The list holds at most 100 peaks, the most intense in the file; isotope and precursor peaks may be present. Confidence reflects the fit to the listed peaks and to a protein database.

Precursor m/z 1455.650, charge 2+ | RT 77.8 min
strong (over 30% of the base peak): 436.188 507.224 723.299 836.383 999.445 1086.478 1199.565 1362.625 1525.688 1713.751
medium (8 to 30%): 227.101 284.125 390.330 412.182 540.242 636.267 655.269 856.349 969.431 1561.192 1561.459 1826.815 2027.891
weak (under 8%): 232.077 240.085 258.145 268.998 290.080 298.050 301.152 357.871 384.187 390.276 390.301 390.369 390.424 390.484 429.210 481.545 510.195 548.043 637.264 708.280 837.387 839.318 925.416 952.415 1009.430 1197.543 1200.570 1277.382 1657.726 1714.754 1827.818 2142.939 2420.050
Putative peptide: DLPEGQQDSNLGMYYISYLSEAC[+57.0215]EK
Conf.: near certain
Lower-ranked matches: none
Mods: carbamidomethylation on C23 | Chemical formula: C125H188N30O46S2 | Theoretical neutral mass: 2909.2735 Da | Explained intensity: 77% | Source protein: Uncharacterized protein (FUT82_07425, A0A0B7GVD1) | Stretches of unproven order: D1-Q7, D8-L11, G12-M13, C23-K25
Peak annotations:
mz,ion
227.10,internal PE
232.08,internal AC[+57.0215]
258.15,y2-H2O+
284.13,internal PEG
290.08,internal C[+57.0215]E
412.18,internal PEGQ
436.19,y3+
507.22,y4+
540.24,internal PEGQQ
636.27,y5+
655.27,internal PEGQQD
723.30,y6+
836.38,y7+
837.39,y7+ isotope
999.45,y8+
1086.48,y9+
1197.54,b11+
1199.57,y10+
1200.57,y10+ isotope
1362.63,y11+
1525.69,y12+
1713.75,y14+
1714.75,y14+ isotope
2142.94,y18+

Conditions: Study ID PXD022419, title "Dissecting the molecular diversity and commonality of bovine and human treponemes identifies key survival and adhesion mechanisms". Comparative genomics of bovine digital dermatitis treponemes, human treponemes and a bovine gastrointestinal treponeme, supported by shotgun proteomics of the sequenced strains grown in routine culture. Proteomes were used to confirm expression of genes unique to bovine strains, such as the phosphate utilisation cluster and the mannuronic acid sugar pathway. The sample: organism: Treponema phagedenis; material: cell pellet. Proteins were cut into peptides with trypsin. Tandem mass spectra were obtained on Q Exactive.